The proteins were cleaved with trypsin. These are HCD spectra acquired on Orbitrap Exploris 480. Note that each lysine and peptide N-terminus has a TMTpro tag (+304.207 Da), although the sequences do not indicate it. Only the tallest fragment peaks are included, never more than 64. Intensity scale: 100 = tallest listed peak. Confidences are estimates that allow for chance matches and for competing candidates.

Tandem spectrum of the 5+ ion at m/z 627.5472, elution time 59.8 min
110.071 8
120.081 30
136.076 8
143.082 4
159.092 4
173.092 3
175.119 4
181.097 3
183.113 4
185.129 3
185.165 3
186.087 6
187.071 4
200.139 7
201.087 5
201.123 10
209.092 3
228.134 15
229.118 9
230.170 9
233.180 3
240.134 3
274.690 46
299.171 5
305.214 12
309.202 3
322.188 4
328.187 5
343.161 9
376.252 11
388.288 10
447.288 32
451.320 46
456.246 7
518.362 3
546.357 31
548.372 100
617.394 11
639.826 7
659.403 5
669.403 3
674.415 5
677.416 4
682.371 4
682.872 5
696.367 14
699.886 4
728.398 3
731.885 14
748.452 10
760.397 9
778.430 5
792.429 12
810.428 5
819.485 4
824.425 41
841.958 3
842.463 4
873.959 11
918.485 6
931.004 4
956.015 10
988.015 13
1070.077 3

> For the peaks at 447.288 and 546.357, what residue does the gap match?
Difference 99.069, in line with valine (V) (residue mass 99.068).

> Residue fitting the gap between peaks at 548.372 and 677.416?
Peak-to-peak difference 129.044; matches glutamate (E), residue mass 129.043.

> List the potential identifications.
- AAVAGEDGRM(ox)IAGQVLDINLAAEPK, probability 0.99

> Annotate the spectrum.
451.320  y1
548.372  y2
274.690  y2++
677.416  y3
748.452  y4
819.485  y5
376.252  b1
447.288  b2
546.357  b3
617.394  b4
674.415  b5
918.485  b7
639.826  b10++
696.367  b11++
731.885  b12++
760.397  b13++
824.425  b14++
873.959  b15++
988.015  b17++
659.403  y3-H2O
518.362  a3
143.082  internal AA
173.092  internal AE-CO
185.129  internal IA
186.087  internal GQ
187.071  internal GE
200.139  internal QV-CO
201.087  internal AE
201.123  internal LD-CO
228.134  internal QV
229.118  internal LD
299.171  internal NLA
328.187  internal VLD
343.161  internal DIN
456.246  internal QVLD
305.214  whole tag